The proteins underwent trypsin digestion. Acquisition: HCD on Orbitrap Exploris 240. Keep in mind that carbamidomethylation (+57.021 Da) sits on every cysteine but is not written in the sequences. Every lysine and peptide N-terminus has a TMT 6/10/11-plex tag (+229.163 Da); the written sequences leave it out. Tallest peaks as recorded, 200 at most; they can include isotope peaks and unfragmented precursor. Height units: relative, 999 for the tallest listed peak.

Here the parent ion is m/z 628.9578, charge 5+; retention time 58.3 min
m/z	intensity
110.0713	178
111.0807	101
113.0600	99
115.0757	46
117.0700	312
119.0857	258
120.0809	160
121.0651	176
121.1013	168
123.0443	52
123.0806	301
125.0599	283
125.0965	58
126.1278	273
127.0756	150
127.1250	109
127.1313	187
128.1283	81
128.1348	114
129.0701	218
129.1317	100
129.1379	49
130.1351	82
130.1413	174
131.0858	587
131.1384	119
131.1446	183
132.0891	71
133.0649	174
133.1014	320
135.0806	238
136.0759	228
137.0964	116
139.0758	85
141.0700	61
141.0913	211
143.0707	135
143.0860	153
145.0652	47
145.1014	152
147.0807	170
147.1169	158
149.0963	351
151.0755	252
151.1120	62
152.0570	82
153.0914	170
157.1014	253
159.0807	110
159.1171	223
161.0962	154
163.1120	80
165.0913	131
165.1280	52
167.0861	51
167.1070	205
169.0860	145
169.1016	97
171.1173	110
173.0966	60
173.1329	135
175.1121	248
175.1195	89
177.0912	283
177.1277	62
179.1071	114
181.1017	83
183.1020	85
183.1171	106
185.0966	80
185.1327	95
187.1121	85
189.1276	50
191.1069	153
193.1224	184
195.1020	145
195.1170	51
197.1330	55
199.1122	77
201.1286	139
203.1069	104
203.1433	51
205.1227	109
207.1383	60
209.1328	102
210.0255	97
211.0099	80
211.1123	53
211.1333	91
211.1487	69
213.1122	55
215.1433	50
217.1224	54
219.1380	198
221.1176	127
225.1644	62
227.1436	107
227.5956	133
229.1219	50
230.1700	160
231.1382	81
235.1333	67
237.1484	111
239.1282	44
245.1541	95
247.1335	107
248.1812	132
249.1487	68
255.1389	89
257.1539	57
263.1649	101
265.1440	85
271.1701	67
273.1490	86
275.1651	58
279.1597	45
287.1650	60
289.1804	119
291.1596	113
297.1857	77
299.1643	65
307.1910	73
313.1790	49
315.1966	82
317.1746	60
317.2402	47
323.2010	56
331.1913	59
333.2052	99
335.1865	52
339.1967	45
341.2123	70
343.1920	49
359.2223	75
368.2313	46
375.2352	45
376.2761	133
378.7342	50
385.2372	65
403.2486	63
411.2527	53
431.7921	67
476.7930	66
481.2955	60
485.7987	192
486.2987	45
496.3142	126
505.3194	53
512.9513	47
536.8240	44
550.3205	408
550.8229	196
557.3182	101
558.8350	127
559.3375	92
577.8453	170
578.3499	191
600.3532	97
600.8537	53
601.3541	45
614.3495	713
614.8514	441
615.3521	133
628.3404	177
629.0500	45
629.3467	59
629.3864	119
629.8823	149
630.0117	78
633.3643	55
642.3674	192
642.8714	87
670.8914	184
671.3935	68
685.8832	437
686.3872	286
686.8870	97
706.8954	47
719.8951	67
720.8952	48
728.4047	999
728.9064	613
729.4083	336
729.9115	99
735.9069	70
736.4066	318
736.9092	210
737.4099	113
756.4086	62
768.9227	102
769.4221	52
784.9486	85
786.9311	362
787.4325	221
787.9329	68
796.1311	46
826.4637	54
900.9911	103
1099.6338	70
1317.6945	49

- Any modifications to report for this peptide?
  No, none to report.

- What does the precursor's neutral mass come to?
  3139.753 Da, obtained as 5 × (m/z − 1.00728).

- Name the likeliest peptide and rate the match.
  RIQEITEQLDITTSEYEKEK (0.99)

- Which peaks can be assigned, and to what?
  728.4047 [b10++]; 614.3495 [b8++]; 728.9064 [b10++ isotope]; 614.8514 [b8++ isotope]; 685.8832 [y7++]; 550.3205 [b7++]; 786.9311 [y9++]; 729.4083 [b10++ 2nd isotope]; 736.4066 [y8++]; 686.3872 [y7++ isotope]; 126.1278 [reporter]; 136.0759 [Imm-Y]; 787.4325 [y9++ isotope]; 736.9092 [y8++ isotope]; 550.8229 [b7++ isotope]; 485.7987 [b6++]; 642.3674 [y6++]; 578.3499 [y5++ isotope]; 127.1313 [reporter]; 670.8914 [b9++]; 131.1446 [reporter]; 130.1413 [reporter]; 577.8453 [y5++]; 230.1700 [tag ion]; 615.3521 [b8++ 2nd isotope]; 376.2761 [y1+]; 496.3142 [y4++]; 131.1384 [reporter]; 128.1348 [reporter]; 737.4099 [y8++ 2nd isotope]; 127.1250 [reporter]; 900.9911 [y11++]; 129.1317 [reporter]; 729.9115 [b10++ 3rd isotope]; 686.8870 [y7++ 2nd isotope]; 642.8714 [y6++ isotope]; 784.9486 [b11++]; 130.1351 [reporter]; 128.1283 [reporter]; 1099.6338 [b7+]; 671.3935 [b9++ isotope]; 787.9329 [y9++ 2nd isotope]; 719.8951 [b10-NH3++]; 431.7921 [y3++]; 476.7930 [b6-H2O++]; 633.3643 [y6-H2O++]; 826.4637 [b12-H2O++]; 505.3194 [y2+]; 378.7342 [b4++]; 129.1379 [reporter]; 486.2987 [b6++ isotope]